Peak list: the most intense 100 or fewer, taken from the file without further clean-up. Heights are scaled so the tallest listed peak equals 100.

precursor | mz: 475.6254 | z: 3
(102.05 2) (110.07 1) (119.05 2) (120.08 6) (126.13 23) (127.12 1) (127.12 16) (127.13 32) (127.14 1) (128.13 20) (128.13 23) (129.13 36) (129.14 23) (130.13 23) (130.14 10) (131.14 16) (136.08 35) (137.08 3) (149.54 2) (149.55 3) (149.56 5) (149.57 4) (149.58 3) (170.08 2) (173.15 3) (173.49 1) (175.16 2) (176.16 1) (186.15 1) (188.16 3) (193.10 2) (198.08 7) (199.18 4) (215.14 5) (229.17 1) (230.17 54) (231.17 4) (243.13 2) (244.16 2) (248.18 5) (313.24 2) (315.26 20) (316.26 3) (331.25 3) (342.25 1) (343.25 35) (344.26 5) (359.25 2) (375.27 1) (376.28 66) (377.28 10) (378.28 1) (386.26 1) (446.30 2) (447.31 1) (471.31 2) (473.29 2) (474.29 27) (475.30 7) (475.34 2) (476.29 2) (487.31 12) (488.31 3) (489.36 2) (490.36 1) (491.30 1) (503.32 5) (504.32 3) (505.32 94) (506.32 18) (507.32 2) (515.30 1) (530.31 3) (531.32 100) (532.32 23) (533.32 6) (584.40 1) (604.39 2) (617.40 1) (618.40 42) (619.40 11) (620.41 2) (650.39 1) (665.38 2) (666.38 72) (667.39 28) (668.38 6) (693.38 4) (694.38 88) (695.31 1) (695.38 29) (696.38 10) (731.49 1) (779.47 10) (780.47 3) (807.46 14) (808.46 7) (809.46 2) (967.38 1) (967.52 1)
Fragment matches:
mz,ion
376.28,y1
505.32,y2
618.40,y3
731.49,y4
343.25,b1
531.32,b3
694.38,b4
807.46,b5
359.25,y1-NH3
487.31,y2-H2O
244.16,y2-H2O^2
315.26,a1
446.30,a2
503.32,a3
666.38,a4
779.47,a5
215.14,int IE-CO
243.13,int IE
102.05,E immonium
136.08,Y immonium
230.17,intact tag
126.13,reporter ion
127.12,reporter ion
127.12,reporter ion
127.13,reporter ion
127.14,reporter ion
128.13,reporter ion
128.13,reporter ion
129.13,reporter ion
129.14,reporter ion
130.13,reporter ion
130.14,reporter ion
131.14,reporter ion
137.08,Y immonium iso1
231.17,intact tag iso1
316.26,a1 iso1
344.26,b1 iso1
377.28,y1 iso1
378.28,y1 iso2
488.31,y2-H2O iso1
504.32,a3 iso1
506.32,y2 iso1
507.32,y2 iso2
532.32,b3 iso1
533.32,b3 iso2
619.40,y3 iso1
620.41,y3 iso2
667.39,a4 iso1
668.38,a4 iso2
695.38,b4 iso1
696.38,b4 iso2
780.47,a5 iso1
808.46,b5 iso1
809.46,b5 iso2
Top hit: (+229.16)-IMGYIIEK(+229.16)
Conf.: 99%
Modifications: a TMT 6/10/11-plex tag on the N-terminus and a TMT 6/10/11-plex tag on K8
Molecular formula: C61[13C]8H115N11[15N]2O16S
Calculated monoisotopic mass: 1423.8515 Da
Explained intensity: 89%
Bond coverage: 6 of 7
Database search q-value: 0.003
Measured neutral mass: 1423.854 Da

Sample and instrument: The sample under study is from Sus scrofa domesticus. Recorded for this sample: strain: Large White; material: myocardial tissue. The protease used was trypsin. Mass spectrometer: Orbitrap Fusion. Fragmentation method: HCD.